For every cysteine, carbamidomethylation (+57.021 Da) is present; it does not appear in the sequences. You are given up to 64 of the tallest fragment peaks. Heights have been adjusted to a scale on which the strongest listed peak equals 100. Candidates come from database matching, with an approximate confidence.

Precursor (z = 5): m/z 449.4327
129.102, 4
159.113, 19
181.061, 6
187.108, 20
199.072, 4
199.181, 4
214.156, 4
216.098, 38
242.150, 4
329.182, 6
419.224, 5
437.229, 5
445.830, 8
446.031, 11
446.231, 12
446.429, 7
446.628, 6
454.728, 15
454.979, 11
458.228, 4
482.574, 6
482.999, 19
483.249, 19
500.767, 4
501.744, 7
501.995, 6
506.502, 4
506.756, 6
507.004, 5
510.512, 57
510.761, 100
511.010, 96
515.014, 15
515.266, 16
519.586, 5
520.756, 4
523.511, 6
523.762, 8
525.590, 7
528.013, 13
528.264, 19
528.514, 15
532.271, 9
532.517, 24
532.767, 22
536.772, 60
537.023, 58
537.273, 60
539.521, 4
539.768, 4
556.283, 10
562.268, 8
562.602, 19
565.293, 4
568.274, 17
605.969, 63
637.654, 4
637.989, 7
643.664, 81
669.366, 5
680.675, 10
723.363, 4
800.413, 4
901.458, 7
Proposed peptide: VSQILQEHGHNVTMLHQSGK
How sure: 99%
PTMs: none; Elemental formula: C95H155N31O30S; Precursor mass error: -0.3 ppm; Share of listed intensity explained: 28%; Cleavages seen: 13 of 19; Neutral mass: 2242.127 Da; Stretches of unproven order: V1-S2, Q6-E7, H8-H10, Q17-S18, G19-K20
Explained peaks:
129.102, 4 y1-H2O
159.113, 19 a2
181.061, 6 n/a
187.108, 20 b2
199.072, 4 n/a
199.181, 4 n/a
214.156, 4 n/a
216.098, 38 n/a
242.150, 4 n/a
329.182, 6 internal SQI
419.224, 5 y4
437.229, 5 n/a
445.830, 8 p-H2O^5
446.031, 11 p-NH3^5
446.231, 12 p-NH3^5 M+1
446.429, 7 p-NH3^5 M+2
446.628, 6 p-NH3^5 M+3
454.728, 15 n/a
454.979, 11 n/a
458.228, 4 n/a
482.574, 6 y13+++
482.999, 19 n/a
483.249, 19 n/a
500.767, 4 y9++
501.744, 7 n/a
501.995, 6 n/a
506.502, 4 n/a
506.756, 6 n/a
507.004, 5 n/a
510.512, 57 n/a
510.761, 100 n/a
511.010, 96 n/a
515.014, 15 n/a
515.266, 16 n/a
519.586, 5 n/a
520.756, 4 n/a
523.511, 6 n/a
523.762, 8 n/a
525.590, 7 n/a
528.013, 13 n/a
528.264, 19 n/a
528.514, 15 n/a
532.271, 9 n/a
532.517, 24 n/a
532.767, 22 n/a
536.772, 60 n/a
537.023, 58 n/a
537.273, 60 n/a
539.521, 4 n/a
539.768, 4 n/a
556.283, 10 y5
562.268, 8 n/a
562.602, 19 n/a
565.293, 4 b10++
568.274, 17 y15+++
605.969, 63 y16+++
637.654, 4 n/a
637.989, 7 n/a
643.664, 81 y17+++
669.366, 5 y6
680.675, 10 b18+++
723.363, 4 y13++
800.413, 4 y7
901.458, 7 y8

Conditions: Sample details: run type: standard. Fragmentation was carried out by HCD. Sample: chemically synthesised peptides.